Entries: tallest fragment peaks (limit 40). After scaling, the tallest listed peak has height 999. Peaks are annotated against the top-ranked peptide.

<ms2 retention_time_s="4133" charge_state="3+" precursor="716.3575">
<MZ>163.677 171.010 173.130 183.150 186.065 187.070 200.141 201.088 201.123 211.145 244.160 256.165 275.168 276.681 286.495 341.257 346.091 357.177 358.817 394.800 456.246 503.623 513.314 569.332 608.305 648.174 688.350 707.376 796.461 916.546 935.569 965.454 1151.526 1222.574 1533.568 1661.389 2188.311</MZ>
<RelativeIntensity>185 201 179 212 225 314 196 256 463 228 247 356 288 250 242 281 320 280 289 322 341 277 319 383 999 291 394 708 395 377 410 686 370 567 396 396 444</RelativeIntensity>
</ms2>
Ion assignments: b3 256.165 | int ENI 357.177 | b6 569.332 | y6 608.305 | y7 707.376 | b8 796.461 | y9 965.454 | y11 1151.526 | y12 1222.574
Leading candidate: IAAIAENIEADAEEVFDAAGK (90%)
Mods: none; Monoisotopic mass: 2146.0430 Da; Matched intensity: 36%; Cleavages seen: 8 of 20; Protein: Dihydropyrimidinase (hydA, B0MHJ3); Residues the ladder does not order: I1-A3, I4-E6, N7-I8, D11-A12, F16-K21

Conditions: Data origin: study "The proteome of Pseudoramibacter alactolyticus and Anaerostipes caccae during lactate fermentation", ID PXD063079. The study's record names Anaerostipes caccae and Pseudoramibacter alactolyticus. Sample conditions: material: cells; time: mid-exponential phase. Proteins were proteolysed with trypsin. Tandem mass spectra were obtained on Q Exactive by means of HCD fragmentation.